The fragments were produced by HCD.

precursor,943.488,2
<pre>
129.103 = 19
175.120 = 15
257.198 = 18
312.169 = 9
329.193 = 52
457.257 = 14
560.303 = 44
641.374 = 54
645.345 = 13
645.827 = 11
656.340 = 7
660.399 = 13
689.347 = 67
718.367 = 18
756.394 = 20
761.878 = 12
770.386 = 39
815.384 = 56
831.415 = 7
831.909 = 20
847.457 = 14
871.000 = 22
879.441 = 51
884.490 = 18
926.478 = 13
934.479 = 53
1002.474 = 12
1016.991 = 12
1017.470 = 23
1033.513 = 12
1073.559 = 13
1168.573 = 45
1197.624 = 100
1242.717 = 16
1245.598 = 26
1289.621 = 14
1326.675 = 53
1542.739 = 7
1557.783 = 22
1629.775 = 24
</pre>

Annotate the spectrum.
175.120 is y1; 257.198 is b2; 312.169 is y3-NH3; 329.193 is y3; 457.257 is y4; 560.303 is b5; 641.374 is y6; 689.347 is b6; 756.394 is y7; 770.386 is b14-H2O^2; 815.384 is y15^2; 879.441 is y16^2; 884.490 is y8; 934.479 is precursor-H2O^2; 1002.474 is b9; 1197.624 is y11; 1245.598 is b11; 1326.675 is y12; 1542.739 is y14; 1557.783 is b14; 1629.775 is y15

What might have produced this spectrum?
{"KKSTDEPSEKDALQPGR": "99%"}